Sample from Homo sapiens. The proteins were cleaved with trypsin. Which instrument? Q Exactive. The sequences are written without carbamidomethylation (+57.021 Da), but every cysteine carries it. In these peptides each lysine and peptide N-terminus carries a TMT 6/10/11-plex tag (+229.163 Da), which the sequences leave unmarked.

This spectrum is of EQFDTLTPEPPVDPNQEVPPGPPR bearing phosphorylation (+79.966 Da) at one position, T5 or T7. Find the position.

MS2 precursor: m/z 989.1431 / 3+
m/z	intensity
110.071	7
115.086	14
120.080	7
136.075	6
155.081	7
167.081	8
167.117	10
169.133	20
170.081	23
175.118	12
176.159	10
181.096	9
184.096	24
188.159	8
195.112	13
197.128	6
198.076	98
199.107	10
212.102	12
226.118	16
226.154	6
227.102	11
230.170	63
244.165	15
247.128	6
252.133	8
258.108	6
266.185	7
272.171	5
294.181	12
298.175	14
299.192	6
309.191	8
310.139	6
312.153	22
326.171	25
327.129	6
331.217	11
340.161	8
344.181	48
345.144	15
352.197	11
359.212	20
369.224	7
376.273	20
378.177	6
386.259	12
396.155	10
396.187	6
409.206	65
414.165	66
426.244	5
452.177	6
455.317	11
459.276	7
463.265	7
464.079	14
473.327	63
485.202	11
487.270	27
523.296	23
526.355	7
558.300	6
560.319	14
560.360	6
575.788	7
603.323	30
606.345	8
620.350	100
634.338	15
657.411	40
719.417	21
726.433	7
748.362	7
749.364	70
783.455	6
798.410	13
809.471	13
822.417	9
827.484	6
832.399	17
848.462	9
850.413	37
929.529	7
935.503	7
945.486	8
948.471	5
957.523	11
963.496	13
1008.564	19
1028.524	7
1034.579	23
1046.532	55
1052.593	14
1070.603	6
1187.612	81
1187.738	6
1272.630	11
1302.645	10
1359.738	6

What is seen for b(5) at 850.413 and b(6) at 963.496 fits T7 and does not fit T5. Answer: T7 (EQFDTLT(ph)PEPPVDPNQEVPPGPPR).

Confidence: 0.99
Peak assignments: 120.080 imm. F | 175.118 y(1) | 230.170 tag ion | 252.133 int(PPG) | 272.171 y(2) | 294.181 int(PPV) | 312.153 int(PVD) | 326.171 int(EVP) | 327.129 int(DPN) | 331.217 a(1) | 340.161 int(PNQ) | 352.197 y(3)-NH3 | 359.212 b(1) | 369.224 y(3) | 396.155 int(TLT(ph)) | 409.206 int(PPVD) | 426.244 y(4) | 459.276 a(2) | 487.270 b(2) | 523.296 y(5) | 603.323 y(6)-NH3 | 606.345 a(3) | 620.350 y(6) | 634.338 b(3) | 719.417 y(7) | 749.364 b(4) | 798.410 y(15) 2+ | 822.417 a(5) | 832.399 b(5)-H2O | 848.462 y(8) | 850.413 b(5) | 935.503 a(6) | 945.486 b(6)-H2O | 963.496 b(6) | 1046.532 b(7)-H3PO4 | 1187.612 y(11) | 1272.630 b(9)-H3PO4 | 1302.645 y(12)